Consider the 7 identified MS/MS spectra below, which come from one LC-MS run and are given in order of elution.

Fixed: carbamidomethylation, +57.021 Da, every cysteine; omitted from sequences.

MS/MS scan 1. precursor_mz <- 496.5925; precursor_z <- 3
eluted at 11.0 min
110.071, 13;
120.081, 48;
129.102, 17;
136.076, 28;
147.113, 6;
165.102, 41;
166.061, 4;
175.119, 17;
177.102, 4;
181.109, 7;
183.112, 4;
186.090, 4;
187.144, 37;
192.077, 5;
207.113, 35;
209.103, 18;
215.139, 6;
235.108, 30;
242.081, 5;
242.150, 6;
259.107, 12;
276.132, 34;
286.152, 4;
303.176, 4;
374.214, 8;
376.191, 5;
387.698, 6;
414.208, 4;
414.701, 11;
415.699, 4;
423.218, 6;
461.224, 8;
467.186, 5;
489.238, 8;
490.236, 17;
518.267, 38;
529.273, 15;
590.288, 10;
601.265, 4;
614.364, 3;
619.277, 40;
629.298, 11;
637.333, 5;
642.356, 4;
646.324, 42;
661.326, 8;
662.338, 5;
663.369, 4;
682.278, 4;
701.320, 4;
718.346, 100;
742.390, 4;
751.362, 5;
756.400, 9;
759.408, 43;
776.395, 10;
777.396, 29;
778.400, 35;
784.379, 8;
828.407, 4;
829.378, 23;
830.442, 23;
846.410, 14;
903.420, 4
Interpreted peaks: y1 at 175.12; y2-17 at 286.15; y2 at 303.18; y3 at 374.21; y9-18^2 at 414.70; y4 at 489.24; b5 at 529.27; y5 at 590.29; a6 at 614.36; b6 at 642.36; y6 at 661.33; b8 at 756.40; y9-17 at 829.38; y9 at 846.41
Top hit: RAETALGGAATDAQR
Posterior probability: 90%
Other possibilities: none close
Residues the ladder does not order: R1-A5

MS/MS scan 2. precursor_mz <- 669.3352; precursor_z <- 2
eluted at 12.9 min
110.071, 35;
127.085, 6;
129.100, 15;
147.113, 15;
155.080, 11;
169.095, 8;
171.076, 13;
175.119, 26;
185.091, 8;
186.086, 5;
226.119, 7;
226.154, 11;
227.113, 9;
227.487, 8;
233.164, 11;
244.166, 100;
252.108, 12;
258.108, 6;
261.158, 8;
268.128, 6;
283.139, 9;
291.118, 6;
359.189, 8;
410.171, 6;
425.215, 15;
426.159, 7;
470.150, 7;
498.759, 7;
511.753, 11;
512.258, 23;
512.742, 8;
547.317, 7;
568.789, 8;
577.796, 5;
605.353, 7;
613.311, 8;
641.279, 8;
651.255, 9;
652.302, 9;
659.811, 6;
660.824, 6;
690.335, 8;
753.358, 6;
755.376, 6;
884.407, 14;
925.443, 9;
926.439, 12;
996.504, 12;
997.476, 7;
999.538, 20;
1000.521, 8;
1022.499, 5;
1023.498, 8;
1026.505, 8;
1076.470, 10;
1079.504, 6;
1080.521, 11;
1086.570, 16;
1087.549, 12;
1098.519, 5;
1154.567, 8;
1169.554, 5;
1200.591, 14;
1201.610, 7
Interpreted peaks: immonium H at 110.07; b2 at 169.10; y1 at 175.12; parent-17^2 at 660.82; y6 at 753.36; y7 at 884.41; y8 at 997.48; y9-18 at 1080.52; y9 at 1098.52; y10 at 1169.55
Top hit: APATIMESHPQR
Posterior probability: 99%
Other possibilities: none close
Residues the ladder does not order: A1-P2, E7-Q11

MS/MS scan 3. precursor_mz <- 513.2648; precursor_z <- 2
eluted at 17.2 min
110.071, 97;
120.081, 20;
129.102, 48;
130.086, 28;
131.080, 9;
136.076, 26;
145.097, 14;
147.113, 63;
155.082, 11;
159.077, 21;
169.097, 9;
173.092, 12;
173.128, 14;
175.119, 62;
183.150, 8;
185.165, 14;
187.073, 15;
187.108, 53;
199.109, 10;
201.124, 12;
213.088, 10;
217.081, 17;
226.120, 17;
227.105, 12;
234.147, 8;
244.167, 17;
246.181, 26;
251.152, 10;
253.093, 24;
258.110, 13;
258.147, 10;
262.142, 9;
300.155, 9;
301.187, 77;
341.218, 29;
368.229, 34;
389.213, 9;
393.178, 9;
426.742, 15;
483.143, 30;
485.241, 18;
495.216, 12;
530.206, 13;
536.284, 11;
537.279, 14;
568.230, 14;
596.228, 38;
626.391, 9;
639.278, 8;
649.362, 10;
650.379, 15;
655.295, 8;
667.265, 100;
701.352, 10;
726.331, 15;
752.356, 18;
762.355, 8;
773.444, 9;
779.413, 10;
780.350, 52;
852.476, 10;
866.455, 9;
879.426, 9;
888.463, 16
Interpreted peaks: immonium H at 110.07; y1-18 at 129.10; y1-17 at 130.09; y1 at 147.11; y2 at 246.18; b2 at 253.09; internal DIA at 300.16; b4 at 483.14; b5 at 596.23; b6 at 667.27; a7 at 752.36; b7-18 at 762.36; y7 at 773.44; b7 at 780.35; b8 at 879.43; y8 at 888.46
Top hit: HDDDIALVK
Posterior probability: 99%
Other possibilities: none close
Residues the ladder does not order: none

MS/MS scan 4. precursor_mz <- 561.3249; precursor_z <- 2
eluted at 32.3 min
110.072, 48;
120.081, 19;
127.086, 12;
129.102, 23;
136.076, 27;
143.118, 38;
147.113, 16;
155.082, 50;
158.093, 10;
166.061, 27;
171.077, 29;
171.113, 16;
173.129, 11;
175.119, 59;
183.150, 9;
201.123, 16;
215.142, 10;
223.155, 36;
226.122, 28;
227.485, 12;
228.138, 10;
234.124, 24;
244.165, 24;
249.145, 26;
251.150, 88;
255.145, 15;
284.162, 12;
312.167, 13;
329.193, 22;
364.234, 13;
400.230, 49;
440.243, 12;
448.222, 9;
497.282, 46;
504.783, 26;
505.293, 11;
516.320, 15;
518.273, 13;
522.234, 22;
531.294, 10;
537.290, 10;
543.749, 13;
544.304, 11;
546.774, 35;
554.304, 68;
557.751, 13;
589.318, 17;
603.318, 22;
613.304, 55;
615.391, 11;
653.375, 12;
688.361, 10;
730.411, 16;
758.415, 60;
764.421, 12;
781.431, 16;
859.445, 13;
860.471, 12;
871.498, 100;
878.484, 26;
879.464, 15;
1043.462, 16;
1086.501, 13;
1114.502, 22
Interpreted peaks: immonium H at 110.07; y1-17 at 158.09; y1 at 175.12; a2 at 223.16; b2 at 251.15; b3 at 364.23; y8^2 at 504.78; y4 at 531.29; y6 at 758.42; y7 at 871.50
Top hit: LHINIENLR
Posterior probability: 99%
Other possibilities: none close
Residues the ladder does not order: N4-I5, E6-L8

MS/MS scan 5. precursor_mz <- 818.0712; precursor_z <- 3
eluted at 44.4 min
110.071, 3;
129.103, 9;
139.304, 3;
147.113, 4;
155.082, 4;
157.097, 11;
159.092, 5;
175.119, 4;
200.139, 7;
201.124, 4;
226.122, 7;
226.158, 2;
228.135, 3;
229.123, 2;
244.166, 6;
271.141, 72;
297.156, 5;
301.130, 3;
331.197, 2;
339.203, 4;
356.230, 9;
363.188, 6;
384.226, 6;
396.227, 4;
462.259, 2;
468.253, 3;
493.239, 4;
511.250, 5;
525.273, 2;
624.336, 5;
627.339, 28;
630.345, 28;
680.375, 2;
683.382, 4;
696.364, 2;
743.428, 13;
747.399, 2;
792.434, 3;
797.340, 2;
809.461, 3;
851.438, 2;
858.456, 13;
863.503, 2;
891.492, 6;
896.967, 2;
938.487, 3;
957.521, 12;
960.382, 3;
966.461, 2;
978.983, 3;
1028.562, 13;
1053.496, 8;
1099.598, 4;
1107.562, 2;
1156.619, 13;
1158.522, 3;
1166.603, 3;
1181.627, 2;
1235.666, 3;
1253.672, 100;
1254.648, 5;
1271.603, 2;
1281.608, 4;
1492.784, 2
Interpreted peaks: immonium H at 110.07; y1-18 at 129.10; y1 at 147.11; y3-18^2 at 157.10; immonium W at 159.09; y4-17^2 at 226.12; y2 at 244.17; y3 at 331.20; y7-18^2 at 396.23; y4 at 468.25; y6 at 696.36; y7-17 at 792.43; b7 at 797.34; y7 at 809.46; y15^2 at 896.97; y8 at 938.49; b8 at 960.38; b10 at 1158.52; y10 at 1181.63; b11 at 1271.60; y13 at 1492.78
Top hit: GDGPWFHYPTIDKELIDHSPK
Posterior probability: 90%
Other possibilities: none close
Residues the ladder does not order: G1-F6, P9-T10, D12-K13, I16-D17

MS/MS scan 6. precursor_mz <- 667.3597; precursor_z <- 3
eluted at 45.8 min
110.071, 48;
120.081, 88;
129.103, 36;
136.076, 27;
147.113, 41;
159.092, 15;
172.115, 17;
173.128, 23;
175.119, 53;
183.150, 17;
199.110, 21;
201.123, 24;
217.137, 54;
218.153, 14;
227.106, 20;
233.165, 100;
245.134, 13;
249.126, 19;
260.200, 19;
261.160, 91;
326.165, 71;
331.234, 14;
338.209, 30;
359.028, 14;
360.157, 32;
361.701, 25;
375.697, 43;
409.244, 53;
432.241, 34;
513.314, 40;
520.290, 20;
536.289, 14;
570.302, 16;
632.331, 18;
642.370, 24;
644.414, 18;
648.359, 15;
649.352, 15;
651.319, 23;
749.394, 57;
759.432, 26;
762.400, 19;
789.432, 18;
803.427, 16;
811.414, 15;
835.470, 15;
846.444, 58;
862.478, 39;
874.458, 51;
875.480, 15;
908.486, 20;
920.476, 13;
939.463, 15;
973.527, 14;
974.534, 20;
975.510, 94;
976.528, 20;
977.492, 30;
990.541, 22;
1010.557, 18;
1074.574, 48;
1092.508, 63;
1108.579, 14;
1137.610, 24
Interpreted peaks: immonium H at 110.07; immonium F at 120.08; y1 at 175.12; b5^2 at 326.17; b6^2 at 375.70; b7^2 at 432.24; y4 at 520.29; b4 at 536.29; y5 at 648.36; b5 at 651.32; y6 at 749.39; b7-17 at 846.44; y7 at 862.48; y8-17 at 973.53; y8 at 990.54; b8 at 1010.56; y9 at 1137.61
Top hit: RLEHDVLFQITQFPTR
Posterior probability: 99%
Other possibilities: none close
Residues the ladder does not order: R1-H4, F13-T15

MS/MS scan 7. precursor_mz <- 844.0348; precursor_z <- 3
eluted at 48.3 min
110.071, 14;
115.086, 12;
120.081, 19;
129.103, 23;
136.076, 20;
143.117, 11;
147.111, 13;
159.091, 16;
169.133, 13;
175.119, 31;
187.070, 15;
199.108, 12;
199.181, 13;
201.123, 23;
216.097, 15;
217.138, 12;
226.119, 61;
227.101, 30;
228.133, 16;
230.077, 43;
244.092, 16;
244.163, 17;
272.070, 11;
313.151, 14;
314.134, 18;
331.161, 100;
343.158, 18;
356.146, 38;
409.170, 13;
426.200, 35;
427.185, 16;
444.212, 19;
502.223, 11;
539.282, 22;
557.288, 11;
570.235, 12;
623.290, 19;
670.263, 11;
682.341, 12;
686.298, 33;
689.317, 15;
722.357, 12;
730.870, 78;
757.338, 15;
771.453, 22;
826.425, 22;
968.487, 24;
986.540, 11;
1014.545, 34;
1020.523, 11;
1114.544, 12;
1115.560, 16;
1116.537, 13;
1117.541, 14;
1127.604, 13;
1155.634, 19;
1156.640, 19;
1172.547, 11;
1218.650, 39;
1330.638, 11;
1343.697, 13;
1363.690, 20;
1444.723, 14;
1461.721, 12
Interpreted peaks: immonium W at 159.09; y2-18 at 216.10; b2 at 230.08; internal EGG at 244.09; y3-18 at 313.15; y3-17 at 314.13; y3 at 331.16; b3 at 343.16; internal PEE at 356.15; b4-18 at 426.20; b4-17 at 427.19; b4 at 444.21; b5-18 at 539.28; b5 at 557.29; y6 at 686.30; y7 at 757.34
Top hit: DNLTLWTADNAGEEGGEAPEEPQS
Posterior probability: 90%
Other possibilities: none close
Residues the ladder does not order: D1-N2, W6-E17, P19-E21, P22-S24

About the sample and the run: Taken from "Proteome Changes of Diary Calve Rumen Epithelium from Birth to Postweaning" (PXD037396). The sample under study is from Bos taurus. Rumen epithelium ground in liquid nitrogen, lysed in urea buffer, reduced, alkylated, acetone precipitated, trypsin digested and C18 desalted. Label-free nanoLC-MS/MS on a C18 column with a Q Exactive HF, data-dependent top-40 HCD. Sample conditions: strain: Holstein; material: rumen epithelium. Proteins were digested with trypsin. Acquisition: HCD on Q Exactive HF.